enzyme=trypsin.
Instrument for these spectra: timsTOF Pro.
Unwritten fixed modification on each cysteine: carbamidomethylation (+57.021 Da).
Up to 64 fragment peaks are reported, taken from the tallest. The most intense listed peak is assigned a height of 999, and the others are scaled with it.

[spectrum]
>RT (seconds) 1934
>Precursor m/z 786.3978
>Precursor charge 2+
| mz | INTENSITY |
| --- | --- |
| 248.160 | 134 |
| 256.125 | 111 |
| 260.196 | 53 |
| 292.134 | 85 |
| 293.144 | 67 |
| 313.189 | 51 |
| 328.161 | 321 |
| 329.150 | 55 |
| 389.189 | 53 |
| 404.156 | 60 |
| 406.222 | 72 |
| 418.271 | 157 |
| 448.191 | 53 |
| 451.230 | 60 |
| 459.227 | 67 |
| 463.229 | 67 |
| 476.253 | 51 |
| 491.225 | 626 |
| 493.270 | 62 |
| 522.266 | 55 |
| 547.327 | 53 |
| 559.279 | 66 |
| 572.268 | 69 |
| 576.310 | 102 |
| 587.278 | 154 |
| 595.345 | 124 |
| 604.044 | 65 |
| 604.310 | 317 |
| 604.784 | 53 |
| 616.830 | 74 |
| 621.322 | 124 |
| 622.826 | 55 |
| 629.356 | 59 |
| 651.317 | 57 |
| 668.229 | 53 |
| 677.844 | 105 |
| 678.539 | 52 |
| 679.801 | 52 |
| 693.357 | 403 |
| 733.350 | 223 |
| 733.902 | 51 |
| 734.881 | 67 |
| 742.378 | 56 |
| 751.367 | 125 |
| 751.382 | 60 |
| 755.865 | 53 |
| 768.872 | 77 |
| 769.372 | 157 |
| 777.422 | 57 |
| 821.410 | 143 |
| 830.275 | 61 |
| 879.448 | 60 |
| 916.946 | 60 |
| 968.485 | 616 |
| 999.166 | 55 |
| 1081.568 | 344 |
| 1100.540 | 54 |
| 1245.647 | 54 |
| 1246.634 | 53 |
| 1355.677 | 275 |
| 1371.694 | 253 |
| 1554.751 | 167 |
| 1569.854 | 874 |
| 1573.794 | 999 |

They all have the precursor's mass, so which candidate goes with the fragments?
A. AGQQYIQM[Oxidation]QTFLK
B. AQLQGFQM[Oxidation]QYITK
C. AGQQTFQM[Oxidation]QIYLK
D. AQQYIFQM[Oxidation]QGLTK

Answer: D, AQQYIFQM[Oxidation]QGLTK.

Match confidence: 99%
Matched peaks:
y2+	248.160
b3+	328.161
int. QM[Oxidation]Q	404.156
y4+	418.271
a4+	463.229
b4+	491.225
a5+	576.310
b5-NH3+	587.278
b5+	604.310
y10++	622.826
y11-H2O++	677.844
y6+	693.357
y12-NH3++	742.378
b6+	751.382
y7+	821.410
b7+	879.448
y8+	968.485
y9+	1081.568
y11-NH3+	1355.677